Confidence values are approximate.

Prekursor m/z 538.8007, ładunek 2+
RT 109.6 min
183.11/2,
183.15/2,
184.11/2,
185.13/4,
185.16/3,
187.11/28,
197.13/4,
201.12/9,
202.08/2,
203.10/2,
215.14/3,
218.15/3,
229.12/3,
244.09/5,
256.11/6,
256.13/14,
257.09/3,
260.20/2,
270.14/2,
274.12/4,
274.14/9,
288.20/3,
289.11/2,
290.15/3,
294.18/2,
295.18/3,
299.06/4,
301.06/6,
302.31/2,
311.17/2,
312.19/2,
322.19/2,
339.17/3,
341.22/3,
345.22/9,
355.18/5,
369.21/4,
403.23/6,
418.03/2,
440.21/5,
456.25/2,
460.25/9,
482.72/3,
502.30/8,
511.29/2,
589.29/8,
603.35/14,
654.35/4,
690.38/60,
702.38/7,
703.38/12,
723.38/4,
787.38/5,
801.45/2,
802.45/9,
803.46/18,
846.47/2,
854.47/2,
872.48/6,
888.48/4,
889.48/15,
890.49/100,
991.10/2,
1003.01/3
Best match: SVSLSTVLDR
Estimated confidence: firm, 99%
Modified residues: none
Calculated monoisotopic mass: 1075.5873 Da
Mass error: -0.5 ppm
Share of listed intensity explained: 60%
Backbone bonds with an ion: 7 of 9
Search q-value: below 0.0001
Source protein: MiaB-like tRNA modifying enzyme (CT0291.1, Q4W554)
Protein positions: 177-186
Protein's organism: Chlorobaculum tepidum
Neutral mass: 1075.587 Da
Stretches of unproven order: S1-V2, D9-R10
Peak annotations: y2+ 290.15; y3+ 403.23; y4+ 502.30; y5+ 603.35; y6+ 690.38; y7+ 803.46; y8+ 890.49; b2+ 187.11; b3+ 274.14; y8-H2O+ 872.48; b3-H2O+ 256.13; b4-H2O+ 369.21; b5-H2O+ 456.25; SL-H2O internal 183.11; SL internal 201.12; LD internal 229.12

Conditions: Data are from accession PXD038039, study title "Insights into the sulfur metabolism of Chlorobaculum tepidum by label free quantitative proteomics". Derived from Chlorobaculum tepidum TLS. Conditions of this sample: material: whole cell lysate; time: 40 hours post incubation. Proteins were cut into peptides with trypsin. Precursor fragmentation: HCD.